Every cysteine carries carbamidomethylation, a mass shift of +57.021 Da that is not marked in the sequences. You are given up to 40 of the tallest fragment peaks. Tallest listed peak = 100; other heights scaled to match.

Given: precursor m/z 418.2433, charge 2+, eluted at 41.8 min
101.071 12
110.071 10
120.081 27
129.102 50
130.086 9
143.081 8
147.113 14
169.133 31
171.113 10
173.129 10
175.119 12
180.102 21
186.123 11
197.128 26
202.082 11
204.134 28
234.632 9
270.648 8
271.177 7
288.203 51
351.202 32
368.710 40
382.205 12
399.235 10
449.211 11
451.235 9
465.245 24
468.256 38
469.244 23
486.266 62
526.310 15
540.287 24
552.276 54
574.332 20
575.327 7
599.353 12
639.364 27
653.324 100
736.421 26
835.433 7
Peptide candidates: {"VPVHDIR": "98%"}
Formula: C37H62N12O10; Monoisotopic mass: 834.4712 Da; Error: +1.0 ppm; Bonds covered: 5 of 6; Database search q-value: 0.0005; Neutral mass: 834.472 Da; Order not fixed by the main ion series: H4-D5
Fragment annotation: 110.071: immonium H, 169.133: a2, 175.119: y1, 197.128: b2, 270.648: y4²⁺, 271.177: y2-NH3, 288.203: y2, 368.710: y6²⁺, 449.211: internal-PVHD, 465.245: internal-VHDI, 540.287: y4, 639.364: y5, 736.421: y6

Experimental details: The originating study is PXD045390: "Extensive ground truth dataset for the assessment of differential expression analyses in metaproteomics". Digestion: trypsin. Tandem mass spectra were obtained on Orbitrap Exploris 480 by means of HCD fragmentation.